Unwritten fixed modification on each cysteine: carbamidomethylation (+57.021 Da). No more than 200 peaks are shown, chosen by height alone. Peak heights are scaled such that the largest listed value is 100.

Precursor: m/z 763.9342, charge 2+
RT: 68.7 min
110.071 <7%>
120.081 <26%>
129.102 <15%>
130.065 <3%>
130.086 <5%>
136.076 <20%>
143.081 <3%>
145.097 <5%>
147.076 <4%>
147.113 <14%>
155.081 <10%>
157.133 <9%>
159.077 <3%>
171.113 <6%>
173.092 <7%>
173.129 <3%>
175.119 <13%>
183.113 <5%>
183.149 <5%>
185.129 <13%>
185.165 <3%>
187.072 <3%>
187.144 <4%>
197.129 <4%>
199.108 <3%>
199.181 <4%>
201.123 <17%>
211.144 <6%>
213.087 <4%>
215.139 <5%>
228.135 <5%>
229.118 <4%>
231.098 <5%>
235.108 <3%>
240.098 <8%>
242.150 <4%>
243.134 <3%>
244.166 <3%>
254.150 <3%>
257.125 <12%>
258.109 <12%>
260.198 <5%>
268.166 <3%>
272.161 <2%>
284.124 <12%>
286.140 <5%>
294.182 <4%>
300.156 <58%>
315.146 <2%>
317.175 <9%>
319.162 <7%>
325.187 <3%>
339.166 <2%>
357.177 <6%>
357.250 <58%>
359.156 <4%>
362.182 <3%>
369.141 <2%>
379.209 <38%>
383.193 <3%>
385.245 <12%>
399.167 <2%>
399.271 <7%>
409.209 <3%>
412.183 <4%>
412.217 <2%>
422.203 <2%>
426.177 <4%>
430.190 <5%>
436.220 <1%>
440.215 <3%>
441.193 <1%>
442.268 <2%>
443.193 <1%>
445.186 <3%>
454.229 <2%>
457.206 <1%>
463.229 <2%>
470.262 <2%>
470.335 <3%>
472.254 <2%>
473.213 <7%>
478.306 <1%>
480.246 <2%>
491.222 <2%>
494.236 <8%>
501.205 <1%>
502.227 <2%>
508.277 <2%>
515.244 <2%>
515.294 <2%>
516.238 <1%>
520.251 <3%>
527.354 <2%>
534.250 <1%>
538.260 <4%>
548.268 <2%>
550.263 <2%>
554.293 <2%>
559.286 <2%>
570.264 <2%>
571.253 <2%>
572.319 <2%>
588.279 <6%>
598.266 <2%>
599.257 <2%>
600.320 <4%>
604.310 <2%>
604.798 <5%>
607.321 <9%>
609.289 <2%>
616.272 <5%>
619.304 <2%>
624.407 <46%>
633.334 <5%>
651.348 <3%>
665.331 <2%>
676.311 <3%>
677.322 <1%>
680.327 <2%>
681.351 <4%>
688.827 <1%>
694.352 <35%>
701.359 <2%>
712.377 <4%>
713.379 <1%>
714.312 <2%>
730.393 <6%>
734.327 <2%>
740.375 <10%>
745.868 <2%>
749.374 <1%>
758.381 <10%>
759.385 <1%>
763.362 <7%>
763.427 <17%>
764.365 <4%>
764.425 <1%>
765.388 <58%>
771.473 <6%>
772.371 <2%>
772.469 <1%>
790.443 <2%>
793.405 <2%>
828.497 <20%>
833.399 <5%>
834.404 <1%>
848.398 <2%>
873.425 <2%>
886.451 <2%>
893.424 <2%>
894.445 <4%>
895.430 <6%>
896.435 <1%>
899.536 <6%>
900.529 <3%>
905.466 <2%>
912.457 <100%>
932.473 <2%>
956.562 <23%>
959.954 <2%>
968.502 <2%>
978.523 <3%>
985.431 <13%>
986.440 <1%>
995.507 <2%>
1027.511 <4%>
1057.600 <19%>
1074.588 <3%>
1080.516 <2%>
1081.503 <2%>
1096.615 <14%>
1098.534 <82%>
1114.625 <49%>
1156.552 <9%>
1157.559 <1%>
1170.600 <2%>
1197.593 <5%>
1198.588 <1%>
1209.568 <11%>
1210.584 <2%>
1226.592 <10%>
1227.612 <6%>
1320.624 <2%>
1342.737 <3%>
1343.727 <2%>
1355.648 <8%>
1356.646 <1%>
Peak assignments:
b3	300.156
y3	357.250
y12	1114.625
y6	624.407
F immonium	120.081
y10	956.562
y8	828.497
y11	1057.600
y1-18	129.102
y1	147.113
y12-18	1096.615
b2	185.129
a2	157.133
y9	899.536
y7	771.473
int(ADIG)	357.177
y2	260.198
int(DIG)	286.140
y1-17	130.086
b8-18	681.351
y4	470.335
y14	1342.737
int(PGI)	268.166
a3	272.161
a5	442.268
b5	470.262
y5	527.354
int(PGIPL)	478.306
Candidate peptides:
#1 LADIGTGAGFPGIPLK (very strong, 99%)
Formula: C71H115N17O20
Calculated monoisotopic mass: 1525.8504 Da
Mass error: +2.2 ppm
Bond coverage: 14 of 15
Neutral mass: 1525.854 Da
Residues whose order the peaks leave open: L1-A2
Further peaks fit a co-eluting peptide: ATEQWFASIDGFR, 2+, precursor 764.37. Ions: b2 173.092, y1 175.119, y3 379.209, b4 430.190, y4 494.236, y5 607.321, b5 616.272, y6 694.352, y7 765.388, y8 912.457, y9 1098.534, y10 1226.592

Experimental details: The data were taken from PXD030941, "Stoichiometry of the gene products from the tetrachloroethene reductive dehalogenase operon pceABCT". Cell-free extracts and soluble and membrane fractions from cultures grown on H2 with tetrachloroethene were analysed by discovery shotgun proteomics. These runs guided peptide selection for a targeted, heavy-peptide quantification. Proteolysis: trypsin. Mass spectrometer used: Orbitrap Exploris 480.